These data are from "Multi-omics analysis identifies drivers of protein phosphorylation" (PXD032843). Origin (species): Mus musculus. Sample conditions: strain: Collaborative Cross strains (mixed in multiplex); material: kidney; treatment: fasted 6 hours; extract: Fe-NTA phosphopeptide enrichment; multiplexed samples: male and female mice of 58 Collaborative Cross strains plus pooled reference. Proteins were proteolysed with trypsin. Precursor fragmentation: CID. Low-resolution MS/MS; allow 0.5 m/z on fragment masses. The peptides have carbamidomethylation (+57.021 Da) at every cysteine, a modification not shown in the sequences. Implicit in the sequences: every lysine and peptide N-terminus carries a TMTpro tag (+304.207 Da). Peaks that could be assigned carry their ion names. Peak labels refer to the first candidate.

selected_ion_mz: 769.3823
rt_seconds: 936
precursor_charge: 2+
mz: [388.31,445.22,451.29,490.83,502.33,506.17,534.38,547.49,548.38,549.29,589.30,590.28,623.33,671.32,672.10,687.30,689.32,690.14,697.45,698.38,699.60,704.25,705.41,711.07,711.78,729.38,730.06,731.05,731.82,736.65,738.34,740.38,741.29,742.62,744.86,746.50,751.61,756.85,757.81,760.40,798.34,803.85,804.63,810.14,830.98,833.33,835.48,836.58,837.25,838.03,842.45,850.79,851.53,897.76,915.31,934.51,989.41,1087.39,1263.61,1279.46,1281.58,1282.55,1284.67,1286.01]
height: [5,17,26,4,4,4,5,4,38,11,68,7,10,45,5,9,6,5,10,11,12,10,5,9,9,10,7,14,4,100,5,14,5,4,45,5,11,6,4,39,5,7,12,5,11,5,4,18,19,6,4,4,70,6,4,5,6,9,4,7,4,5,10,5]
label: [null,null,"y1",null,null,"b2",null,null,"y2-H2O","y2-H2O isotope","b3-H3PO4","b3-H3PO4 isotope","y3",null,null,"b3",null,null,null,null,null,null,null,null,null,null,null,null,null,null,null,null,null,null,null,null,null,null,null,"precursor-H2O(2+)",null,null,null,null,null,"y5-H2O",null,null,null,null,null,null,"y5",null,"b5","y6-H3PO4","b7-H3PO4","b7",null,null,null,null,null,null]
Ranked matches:
- SNT[Phospho]PMGDK | fairly high
PTMs: phosphorylation on T3
Monoisotopic mass: 1536.7504 Da
Matched intensity: 37%
Cleavages seen: 4 of 7
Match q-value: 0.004
Protein: E3 ubiquitin-protein ligase UBR4 (Ubr4, A2AN08)
Location: 2719-2726
Taxon: Mus musculus
Residues whose order the peaks leave open: S1-N2, P4-M5, G6-D7